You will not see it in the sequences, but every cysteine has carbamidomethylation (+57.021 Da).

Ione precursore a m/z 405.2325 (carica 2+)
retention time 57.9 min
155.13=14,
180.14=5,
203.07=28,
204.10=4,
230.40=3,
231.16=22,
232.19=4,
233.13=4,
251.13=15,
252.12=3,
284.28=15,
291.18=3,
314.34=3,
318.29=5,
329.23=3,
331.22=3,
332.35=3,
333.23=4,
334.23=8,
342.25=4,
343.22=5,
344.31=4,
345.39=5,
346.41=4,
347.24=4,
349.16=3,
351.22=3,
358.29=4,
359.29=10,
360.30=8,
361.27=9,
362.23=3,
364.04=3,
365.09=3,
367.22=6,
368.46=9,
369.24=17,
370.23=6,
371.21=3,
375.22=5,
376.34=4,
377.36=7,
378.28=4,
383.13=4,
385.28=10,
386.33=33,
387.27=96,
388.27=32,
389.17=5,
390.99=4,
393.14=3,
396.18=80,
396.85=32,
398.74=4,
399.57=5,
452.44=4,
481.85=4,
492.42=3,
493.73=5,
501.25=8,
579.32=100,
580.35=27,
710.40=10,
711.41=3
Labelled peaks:
| m/z | ion |
|---|---|
| 393.14 | y3 |
| 492.42 | y4 |
| 579.32 | y5 |
| 710.40 | y6 |
| 231.16 | b2 |
| 318.29 | b3 |
| 375.22 | y3-18 |
| 203.07 | a2 |
| 396.18 | parent-18^2 |
| 580.35 | y5+i |
| 711.41 | y6+i |
Suggested sequence: VMSVFVK [likely, 80%]
Observed mass: 808.450 Da

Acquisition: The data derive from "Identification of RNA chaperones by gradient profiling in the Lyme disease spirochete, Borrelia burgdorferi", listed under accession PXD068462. Organism of origin: Borreliella burgdorferi. Experimental condition: run type: fraction series; strain: B31-5A4; material: cell lysate; medium: BSK-II medium; extract: glycerol gradient 10-40% fraction; fraction: fraction 5. Enzyme used for proteolysis: trypsin. Fragment spectra were generated by CID and measured on LTQ Orbitrap Velos. Fragment masses are of low resolution, good to about 0.5 m/z.